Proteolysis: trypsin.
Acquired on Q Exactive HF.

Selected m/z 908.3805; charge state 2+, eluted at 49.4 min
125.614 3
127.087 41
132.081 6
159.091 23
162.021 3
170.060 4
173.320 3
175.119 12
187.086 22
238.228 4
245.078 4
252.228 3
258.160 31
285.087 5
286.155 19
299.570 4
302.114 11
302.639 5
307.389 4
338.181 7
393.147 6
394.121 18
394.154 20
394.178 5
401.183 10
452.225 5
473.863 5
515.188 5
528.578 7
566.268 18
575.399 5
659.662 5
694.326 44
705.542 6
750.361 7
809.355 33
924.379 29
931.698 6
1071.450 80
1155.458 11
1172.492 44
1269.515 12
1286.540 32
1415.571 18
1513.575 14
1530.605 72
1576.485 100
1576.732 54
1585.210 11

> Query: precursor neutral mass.
With 1.00728 as the proton mass, (m/z − 1.00728) × 2 = 1814.746 Da.

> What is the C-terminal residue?
Arginine (R)

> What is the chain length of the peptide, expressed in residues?
Residues: 14.

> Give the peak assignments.
159.091 is imm W | 175.119 is y1 | 245.078 is DE internal | 258.160 is a2 | 286.155 is b2 | 302.114 is WD internal | 338.181 is y2 | 401.183 is b3 | 452.225 is y3 | 566.268 is y4 | 694.326 is y5 | 809.355 is y6 | 924.379 is y7 | 1071.450 is y8 | 1155.458 is y9-NH3 | 1172.492 is y9 | 1269.515 is y10-NH3 | 1286.540 is y10 | 1415.571 is y11 | 1513.575 is y12-NH3 | 1530.605 is y12

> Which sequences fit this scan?
VWDENTFDDQNNYR (99%)

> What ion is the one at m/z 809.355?
Identity of m/z 809.355: y6 - the last 6 residues (DQNNYR), charge 1+.

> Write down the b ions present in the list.
b2 and b3.

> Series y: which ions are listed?
y1, y2, y3, y4, y5, y6, y7, y8, y9, y10, y11 and y12.

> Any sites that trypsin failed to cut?
Zero.